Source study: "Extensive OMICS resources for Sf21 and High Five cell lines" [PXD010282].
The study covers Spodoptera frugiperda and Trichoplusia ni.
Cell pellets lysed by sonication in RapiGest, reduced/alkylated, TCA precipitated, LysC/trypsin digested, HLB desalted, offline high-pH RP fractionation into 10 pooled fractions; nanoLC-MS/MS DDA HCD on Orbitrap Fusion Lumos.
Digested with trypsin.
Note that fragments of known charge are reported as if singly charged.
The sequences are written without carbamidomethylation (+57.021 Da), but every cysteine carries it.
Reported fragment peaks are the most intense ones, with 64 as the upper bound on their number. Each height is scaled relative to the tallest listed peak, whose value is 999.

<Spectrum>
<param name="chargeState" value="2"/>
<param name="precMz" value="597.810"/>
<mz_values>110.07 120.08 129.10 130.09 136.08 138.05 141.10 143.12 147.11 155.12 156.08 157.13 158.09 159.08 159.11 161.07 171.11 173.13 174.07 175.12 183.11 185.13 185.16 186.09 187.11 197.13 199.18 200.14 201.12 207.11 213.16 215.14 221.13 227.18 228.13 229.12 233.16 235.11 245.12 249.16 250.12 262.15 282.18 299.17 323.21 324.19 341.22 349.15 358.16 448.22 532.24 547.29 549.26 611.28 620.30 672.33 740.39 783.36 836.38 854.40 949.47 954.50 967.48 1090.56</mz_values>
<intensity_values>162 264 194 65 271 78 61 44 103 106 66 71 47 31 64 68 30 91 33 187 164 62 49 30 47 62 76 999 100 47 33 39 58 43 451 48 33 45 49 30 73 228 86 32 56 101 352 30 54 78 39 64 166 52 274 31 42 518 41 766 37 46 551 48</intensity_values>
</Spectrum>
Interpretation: NLLAYATGESR
How sure: 99%
Molecular formula: C51H83N15O18 | Termini: one end was not made by the enzyme
Explained peaks:
136.08,immonium Y
157.13,int LA-CO
158.09,y1-NH3
159.08,int TG
175.12,y1
185.13,int LA
199.18,int LL-CO
200.14,a2
207.11,int AY-CO
227.18,int LL
228.13,b2
235.11,int AY
245.12,y2-NH3
262.15,y2
323.21,b3-H2O
324.19,b3-NH3
341.22,b3
448.22,y4
532.24,y5-NH3
549.26,y5
620.30,y6
783.36,y7
854.40,y8
949.47,y9-H2O
967.48,y9